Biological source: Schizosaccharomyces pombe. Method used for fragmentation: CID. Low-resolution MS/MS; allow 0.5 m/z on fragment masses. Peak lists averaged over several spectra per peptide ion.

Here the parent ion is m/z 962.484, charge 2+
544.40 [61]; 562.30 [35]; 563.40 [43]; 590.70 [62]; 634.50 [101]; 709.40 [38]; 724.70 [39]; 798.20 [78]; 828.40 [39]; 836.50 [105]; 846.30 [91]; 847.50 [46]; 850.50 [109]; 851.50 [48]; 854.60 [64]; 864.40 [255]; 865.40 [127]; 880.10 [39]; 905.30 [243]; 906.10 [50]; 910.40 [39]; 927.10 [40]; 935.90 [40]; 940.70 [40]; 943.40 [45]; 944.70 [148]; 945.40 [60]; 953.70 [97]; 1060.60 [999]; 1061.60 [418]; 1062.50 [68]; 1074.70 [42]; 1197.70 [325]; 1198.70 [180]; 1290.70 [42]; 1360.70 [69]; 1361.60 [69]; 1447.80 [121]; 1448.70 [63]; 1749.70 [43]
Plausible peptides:
1) DTLFSYHPISEAFLQR | 99%
Elemental formula: C89H130N22O26
Intensity explained: 82%
Bonds covered: 10 of 15
Protein's organism: Schizosaccharomyces pombe
Residues whose order the peaks leave open: P8-I9, S10-E11, F13-R16
Peak assignments:
563.40,y4
634.50,y5
850.50,y7
1060.60,y9
1197.70,y10
1360.70,y11
1447.80,y12
724.70,y12^2
798.20,y13^2
854.60,y14^2
905.30,y15^2
864.40,b7
1074.70,b9
1290.70,b11
1361.60,b12
709.40,b6-18
846.30,b7-18
943.40,b8-18
836.50,a7
953.70,prec-18^2
851.50,y7 M+1
865.40,b7 M+1
1061.60,y9 M+1
1198.70,y10 M+1
1448.70,y12 M+1